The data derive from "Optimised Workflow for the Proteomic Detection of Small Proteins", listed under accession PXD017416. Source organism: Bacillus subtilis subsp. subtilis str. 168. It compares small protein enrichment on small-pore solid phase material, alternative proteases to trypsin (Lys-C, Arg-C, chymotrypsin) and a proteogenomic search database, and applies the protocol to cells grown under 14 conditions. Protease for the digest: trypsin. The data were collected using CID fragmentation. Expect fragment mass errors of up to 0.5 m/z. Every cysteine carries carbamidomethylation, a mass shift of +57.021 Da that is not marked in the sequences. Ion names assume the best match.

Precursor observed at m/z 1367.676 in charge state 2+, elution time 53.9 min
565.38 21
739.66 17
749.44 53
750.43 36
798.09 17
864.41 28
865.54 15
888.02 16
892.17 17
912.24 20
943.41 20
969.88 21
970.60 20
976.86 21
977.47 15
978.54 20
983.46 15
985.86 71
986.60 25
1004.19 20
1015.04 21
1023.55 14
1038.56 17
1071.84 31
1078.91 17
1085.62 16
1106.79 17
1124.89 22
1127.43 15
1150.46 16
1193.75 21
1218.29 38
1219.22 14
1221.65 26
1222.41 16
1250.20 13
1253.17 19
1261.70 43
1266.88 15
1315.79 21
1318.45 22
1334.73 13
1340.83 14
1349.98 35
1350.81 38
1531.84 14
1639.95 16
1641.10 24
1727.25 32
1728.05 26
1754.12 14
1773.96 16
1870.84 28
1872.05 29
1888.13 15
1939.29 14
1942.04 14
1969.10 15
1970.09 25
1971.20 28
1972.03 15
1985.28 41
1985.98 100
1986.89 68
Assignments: 565.38: y5 | 749.44: y7 | 864.41: y8 | 865.54: y8 iso1 | 985.86: y18++ | 1085.62: b19++ | 1218.29: y21++ | 1261.70: y22++ | 1315.79: y12-H2O | 1318.45: y23++ | 1641.10: y15 | 1870.84: b16 | 1985.98: b17 | 1986.89: b17 iso1
Suggested sequence: VISWYDNESGYSN[+0.9840]RVVDLAAYIAK
Confidence: uncertain, 40%
Could also be: VISWYDN[+0.9840]ESGYSNRVVDLAAYIAK [outside chance, 30%]; none of these [outside chance, 30%]
The doubt is over which residue is modified.